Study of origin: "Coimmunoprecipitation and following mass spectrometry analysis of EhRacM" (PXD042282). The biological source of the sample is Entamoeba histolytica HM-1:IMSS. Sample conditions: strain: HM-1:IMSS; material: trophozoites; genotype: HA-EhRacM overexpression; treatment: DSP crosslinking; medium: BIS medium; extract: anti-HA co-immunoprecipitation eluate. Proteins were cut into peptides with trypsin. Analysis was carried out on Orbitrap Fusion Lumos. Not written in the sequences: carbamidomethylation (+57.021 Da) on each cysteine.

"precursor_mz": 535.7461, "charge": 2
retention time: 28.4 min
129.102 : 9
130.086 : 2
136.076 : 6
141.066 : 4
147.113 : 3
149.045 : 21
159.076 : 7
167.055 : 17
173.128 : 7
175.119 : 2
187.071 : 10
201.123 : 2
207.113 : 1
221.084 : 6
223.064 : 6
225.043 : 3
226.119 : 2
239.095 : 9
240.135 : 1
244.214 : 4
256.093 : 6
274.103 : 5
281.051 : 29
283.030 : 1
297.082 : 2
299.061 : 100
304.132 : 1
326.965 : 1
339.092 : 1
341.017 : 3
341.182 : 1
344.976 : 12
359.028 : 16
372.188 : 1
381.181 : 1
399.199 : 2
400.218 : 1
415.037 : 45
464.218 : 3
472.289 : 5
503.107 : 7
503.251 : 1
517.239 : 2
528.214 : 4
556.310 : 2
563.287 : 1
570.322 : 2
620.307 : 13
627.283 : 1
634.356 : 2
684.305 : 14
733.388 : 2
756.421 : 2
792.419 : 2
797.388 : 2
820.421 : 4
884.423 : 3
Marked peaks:
129.102: y1-H2O
130.086: y1-NH3
147.113: y1
159.076: a2
187.071: b2
256.093: b3-H2O
274.103: b3
381.181: y3
399.199: y7²⁺
464.218: y4-CH4SO
528.214: y4
563.287: y5-CH4SO
620.307: y6-CH4SO
627.283: y5
684.305: y6
733.388: y7-CH4SO
797.388: y7
820.421: y8-CH4SO
884.423: y8
Leading candidate: GESLGVM[Oxidation]M[Oxidation]SK (90%)
Modifications: oxidation on M7 and oxidation on M8
Chemical formula: C42H75N11O17S2
Precursor mass error: -0.7 ppm
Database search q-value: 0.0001
Protein match: Leucine-rich repeat containing protein (EHI_164460, B1N3D5)
Position in protein: 283-292
Measured neutral mass: 1069.478 Da